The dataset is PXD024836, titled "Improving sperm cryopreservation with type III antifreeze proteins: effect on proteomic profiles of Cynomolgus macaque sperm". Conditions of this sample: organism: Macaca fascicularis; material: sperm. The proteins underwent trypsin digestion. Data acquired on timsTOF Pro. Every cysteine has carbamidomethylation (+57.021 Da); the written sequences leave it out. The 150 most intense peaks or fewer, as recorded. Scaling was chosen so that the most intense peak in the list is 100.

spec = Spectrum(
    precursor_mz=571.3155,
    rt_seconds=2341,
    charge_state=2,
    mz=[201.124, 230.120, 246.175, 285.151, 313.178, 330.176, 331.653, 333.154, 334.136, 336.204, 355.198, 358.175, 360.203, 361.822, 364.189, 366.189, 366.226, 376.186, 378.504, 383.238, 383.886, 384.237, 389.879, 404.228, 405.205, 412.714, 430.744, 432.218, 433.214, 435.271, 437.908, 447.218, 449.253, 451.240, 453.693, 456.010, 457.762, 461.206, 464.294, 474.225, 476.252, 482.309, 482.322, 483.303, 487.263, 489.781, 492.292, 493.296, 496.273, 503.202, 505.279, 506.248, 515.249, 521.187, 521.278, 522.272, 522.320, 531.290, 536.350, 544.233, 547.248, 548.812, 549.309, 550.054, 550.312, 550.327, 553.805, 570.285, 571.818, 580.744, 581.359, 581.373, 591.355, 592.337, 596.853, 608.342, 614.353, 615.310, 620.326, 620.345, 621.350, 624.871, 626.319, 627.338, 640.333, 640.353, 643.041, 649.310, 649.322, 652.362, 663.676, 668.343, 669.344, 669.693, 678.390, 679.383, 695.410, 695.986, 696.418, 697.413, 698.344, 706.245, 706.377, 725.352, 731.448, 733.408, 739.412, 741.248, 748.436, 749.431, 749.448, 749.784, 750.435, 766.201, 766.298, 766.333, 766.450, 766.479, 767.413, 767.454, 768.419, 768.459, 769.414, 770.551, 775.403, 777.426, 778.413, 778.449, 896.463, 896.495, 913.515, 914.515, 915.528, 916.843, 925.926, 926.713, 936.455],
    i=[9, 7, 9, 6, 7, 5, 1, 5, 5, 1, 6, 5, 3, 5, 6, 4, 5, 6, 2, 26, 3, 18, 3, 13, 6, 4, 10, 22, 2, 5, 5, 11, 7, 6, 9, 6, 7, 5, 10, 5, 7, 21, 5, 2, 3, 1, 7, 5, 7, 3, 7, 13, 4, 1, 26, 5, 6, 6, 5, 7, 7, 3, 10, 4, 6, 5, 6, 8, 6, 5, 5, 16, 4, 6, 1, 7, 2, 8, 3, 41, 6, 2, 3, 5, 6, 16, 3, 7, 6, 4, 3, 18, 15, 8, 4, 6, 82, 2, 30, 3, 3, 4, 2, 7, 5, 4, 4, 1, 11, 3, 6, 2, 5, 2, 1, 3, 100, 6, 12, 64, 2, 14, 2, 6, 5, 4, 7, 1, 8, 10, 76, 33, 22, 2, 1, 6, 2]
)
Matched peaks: 383.238 -> y3 +HVK; 482.309 -> y4 +V; 581.373 -> y5 +V; 695.410 -> y6 +N; 766.450 -> y7 +A; 913.515 -> y8 +F; 376.186 -> b3 +DLF; 447.218 -> b4 +A; 896.463 -> b8; 464.294 -> y4-H2O; 678.390 -> y6-NH3; 896.495 -> y8-NH3; 358.175 -> b3-H2O; 544.233 -> b5-NH3; 201.124 -> a2; 333.154 -> internal-FAN; 336.204 -> internal-VVH; 435.271 -> internal-VVHV; 696.418 -> y6 M+1; 767.454 -> y7 M+1; 768.459 -> y7 M+2; 914.515 -> y8 M+1
Likeliest peptide: DLFANVVHVK
Estimated confidence: confident, 99%
Chemical formula: C53H84N14O14; Theoretical neutral mass: 1140.6291 Da; Bond coverage: 7 of 9; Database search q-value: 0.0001; Observed mass: 1140.616 Da; Cleavage: one end was not made by the enzyme; Order not fixed by the main ion series: D1-L2, V9-K10